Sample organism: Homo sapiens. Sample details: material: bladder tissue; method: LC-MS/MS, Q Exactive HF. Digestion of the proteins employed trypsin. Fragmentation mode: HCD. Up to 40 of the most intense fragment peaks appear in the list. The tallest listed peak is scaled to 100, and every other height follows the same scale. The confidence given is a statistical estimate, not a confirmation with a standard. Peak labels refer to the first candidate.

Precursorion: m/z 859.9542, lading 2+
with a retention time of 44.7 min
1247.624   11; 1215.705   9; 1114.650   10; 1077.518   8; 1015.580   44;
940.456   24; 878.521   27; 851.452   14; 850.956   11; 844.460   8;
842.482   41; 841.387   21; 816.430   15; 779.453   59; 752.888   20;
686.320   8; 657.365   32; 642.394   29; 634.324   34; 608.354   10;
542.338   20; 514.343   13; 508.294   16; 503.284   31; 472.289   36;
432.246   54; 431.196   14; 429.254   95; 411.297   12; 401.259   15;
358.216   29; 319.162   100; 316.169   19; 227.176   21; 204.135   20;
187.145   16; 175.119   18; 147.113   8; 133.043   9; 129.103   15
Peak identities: 175.12 (y1+), 472.29 (y4+), 642.39 (y6+), 779.45 (y7+), 878.52 (y8+), 1015.58 (y9+), 508.29 (y9++), 1114.65 (y10+), 1215.71 (y11+), 608.35 (y11++), 752.89 (y13++), 841.39 (b7+), 940.46 (b8+), 1077.52 (b9+), 1247.62 (b11+), 686.32 (b6-H2O+), 187.15 (a2+), 850.96 (prec-H2O++), 133.04 (C(cam) immonium), 851.45 (prec-H2O++ M+1)
Peptide: TLC[+57.0215]ETVHVHGLPVTR
Confidence: 0.99
Modifications: carbamidomethylation on C3
Formula: C74H123N23O22S
Protein: Paired amphipathic helix protein Sin3b (SIN3B, O75182)
Residues: 1136-1150
Measured neutral mass: 1717.894 Da
Order taken from the database: T1-L2, C3-E4, G10-L11, P12-T14